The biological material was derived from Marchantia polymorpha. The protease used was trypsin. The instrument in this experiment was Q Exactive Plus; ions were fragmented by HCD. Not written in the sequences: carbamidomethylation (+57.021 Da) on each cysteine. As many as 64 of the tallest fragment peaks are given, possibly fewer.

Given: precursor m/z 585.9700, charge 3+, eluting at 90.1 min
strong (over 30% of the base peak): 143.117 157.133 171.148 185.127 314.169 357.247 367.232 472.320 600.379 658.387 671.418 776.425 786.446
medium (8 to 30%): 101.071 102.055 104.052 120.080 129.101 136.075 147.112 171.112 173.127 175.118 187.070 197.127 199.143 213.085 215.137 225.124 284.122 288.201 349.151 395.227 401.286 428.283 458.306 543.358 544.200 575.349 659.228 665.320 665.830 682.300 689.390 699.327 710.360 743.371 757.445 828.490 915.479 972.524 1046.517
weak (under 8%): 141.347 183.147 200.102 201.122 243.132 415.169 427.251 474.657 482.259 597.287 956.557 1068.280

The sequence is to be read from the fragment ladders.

The precursor ion at m/z 585.9700 carries charge 3+, so its neutral mass is 1754.888 Da.

Here is the y series, read from the C-terminus and starting from water plus a proton (19.018):
y1 175.118: +156.100 = R
y2 288.201: +113.083 = L/I
y3 401.286: +113.085 = L/I
y4 472.320: +71.034 = A
y5 543.358: +71.038 = A
y6 600.379: +57.021 = G
y7 671.418: +71.039 = A
y8 786.446: +115.028 = possibly D
y9 915.479: +129.033 = E
y10 1046.517: +131.038 = M
Final y -> MH+: 709.38 = an unread stretch

For the b series, read from the N-terminus and start from a proton (1.007):
b2 185.127: +184.120 = a gap that fits A + L/I (order open)
b3 314.169: +129.042 = E
b4 427.251: +113.082 = L/I
b(n) 710.360: +283.109 = an unread stretch

That gives {184.120}EL{283.109}ME{115.028}AGAALLR; these steps do not settle the rest. Read L as L or I.

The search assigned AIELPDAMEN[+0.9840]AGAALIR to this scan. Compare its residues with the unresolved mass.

184.120 Da is AI, whose residues add up to 184.121.
283.109 Da is PDA, whose residues add up to 283.117.
115.028 Da is N[+0.9840], whose residues add up to 115.027.
Calculated mass 1754.887 Da; observed 1754.888 Da.

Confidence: almost certain
Labelled peaks:
- 175.118: y1
- 288.201: y2
- 401.286: y3
- 472.320: y4
- 543.358: y5
- 600.379: y6
- 671.418: y7
- 786.446: y8
- 915.479: y9
- 1046.517: y10
- 665.320: y13++
- 185.127: b2
- 314.169: b3
- 427.251: b4
- 710.360: b7
- 157.133: a2
- 200.102: int AGA
- 284.122: int PDA
- 544.200: int PDAME
- 659.228: int PDAMEN[+0.9840]
- 102.055: immonium E
- 104.052: immonium M